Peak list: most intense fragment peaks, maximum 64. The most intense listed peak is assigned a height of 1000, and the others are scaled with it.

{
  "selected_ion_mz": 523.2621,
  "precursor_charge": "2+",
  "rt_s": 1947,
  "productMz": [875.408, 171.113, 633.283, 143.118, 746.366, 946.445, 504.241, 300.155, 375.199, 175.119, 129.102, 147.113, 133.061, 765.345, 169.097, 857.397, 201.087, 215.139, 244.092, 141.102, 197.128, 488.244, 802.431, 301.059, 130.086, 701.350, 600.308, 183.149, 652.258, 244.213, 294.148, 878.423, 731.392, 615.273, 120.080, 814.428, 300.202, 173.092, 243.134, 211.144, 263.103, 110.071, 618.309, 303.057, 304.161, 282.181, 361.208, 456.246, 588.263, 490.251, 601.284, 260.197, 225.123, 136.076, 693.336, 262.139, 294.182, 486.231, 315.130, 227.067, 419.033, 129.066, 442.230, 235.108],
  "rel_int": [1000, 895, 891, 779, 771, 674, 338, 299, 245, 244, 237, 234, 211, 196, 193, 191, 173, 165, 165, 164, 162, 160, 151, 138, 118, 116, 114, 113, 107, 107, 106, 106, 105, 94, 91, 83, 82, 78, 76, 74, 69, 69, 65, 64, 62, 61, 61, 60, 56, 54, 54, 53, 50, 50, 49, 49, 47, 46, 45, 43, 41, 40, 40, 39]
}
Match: VAEIEEAER
Conf.: very strong
Mods: none | Molecular formula: C43H72N12O18 | Theoretical neutral mass: 1044.5088 Da | Precursor error: +0.9 ppm | Share of listed intensity explained: 61% | Bond coverage: 8 of 8 | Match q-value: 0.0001 | Neutral mass: 1044.510 Da | Residues whose order the peaks leave open: none
Marked peaks:
143.118,a2
171.113,b2
173.092,internal-AE-CO
175.119,y1
201.087,internal-AE
215.139,internal-EI-CO
225.123,internal-EI-H2O
243.134,internal-EI
300.155,b3
304.161,y2
375.199,y3
486.231,y4-H2O
504.241,y4
615.273,y5-H2O
633.283,y5
746.366,y6
857.397,y7-H2O
875.408,y7
946.445,y8

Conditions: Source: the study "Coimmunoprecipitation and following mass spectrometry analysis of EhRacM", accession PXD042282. Sample species: Entamoeba histolytica HM-1:IMSS. Conditions of this sample: strain: HM-1:IMSS; material: trophozoites; genotype: HA-EhRacM overexpression; treatment: DSP crosslinking; medium: BIS medium; extract: anti-HA co-immunoprecipitation eluate. Enzyme used for proteolysis: trypsin. MS/MS acquired on Orbitrap Fusion Lumos.